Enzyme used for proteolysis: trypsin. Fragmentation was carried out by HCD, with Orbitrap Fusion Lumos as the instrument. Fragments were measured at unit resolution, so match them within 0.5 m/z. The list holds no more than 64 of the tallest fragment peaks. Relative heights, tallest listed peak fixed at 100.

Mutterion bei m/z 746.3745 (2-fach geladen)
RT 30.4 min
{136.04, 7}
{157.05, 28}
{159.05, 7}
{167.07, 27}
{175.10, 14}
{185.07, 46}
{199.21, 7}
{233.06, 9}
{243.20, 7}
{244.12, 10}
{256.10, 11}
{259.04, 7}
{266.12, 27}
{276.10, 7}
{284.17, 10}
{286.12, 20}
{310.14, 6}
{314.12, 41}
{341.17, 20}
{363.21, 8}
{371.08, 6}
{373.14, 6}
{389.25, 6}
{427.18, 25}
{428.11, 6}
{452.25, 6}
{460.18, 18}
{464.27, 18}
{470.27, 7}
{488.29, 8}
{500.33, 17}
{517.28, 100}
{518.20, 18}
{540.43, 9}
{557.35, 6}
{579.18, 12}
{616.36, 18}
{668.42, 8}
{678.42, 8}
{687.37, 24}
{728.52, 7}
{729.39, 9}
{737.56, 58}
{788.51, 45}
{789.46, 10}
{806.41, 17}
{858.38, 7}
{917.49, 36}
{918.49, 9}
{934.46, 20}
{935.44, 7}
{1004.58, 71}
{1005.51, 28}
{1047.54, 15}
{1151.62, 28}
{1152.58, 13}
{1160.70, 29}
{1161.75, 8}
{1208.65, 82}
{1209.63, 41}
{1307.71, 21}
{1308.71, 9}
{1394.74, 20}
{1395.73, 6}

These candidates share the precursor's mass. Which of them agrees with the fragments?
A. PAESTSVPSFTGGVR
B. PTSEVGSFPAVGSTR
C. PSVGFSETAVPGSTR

PSVGFSETAVPGSTR, candidate C.

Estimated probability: 99%
Annotated peaks:
157.05 → a2
167.07 → b2-H2O
175.10 → y1
185.07 → b2
256.10 → a3
259.04 → y2-NH3
266.12 → b3-H2O
276.10 → y2
284.17 → b3
341.17 → b4
363.21 → y3
470.27 → b5-H2O
488.29 → b5
500.33 → y5-NH3
517.28 → y5
518.20 → y5 M+1
557.35 → b6-H2O
616.36 → y6
687.37 → y7
737.56 → parent-H2O++
788.51 → y8
789.46 → y8 M+1
858.38 → b9-H2O
917.49 → y9
918.49 → y9 M+1
1004.58 → y10
1005.51 → y10 M+1
1151.62 → y11
1152.58 → y11 M+1
1208.65 → y12
1209.63 → y12 M+1
1307.71 → y13
1308.71 → y13 M+1
1394.74 → y14
1395.73 → y14 M+1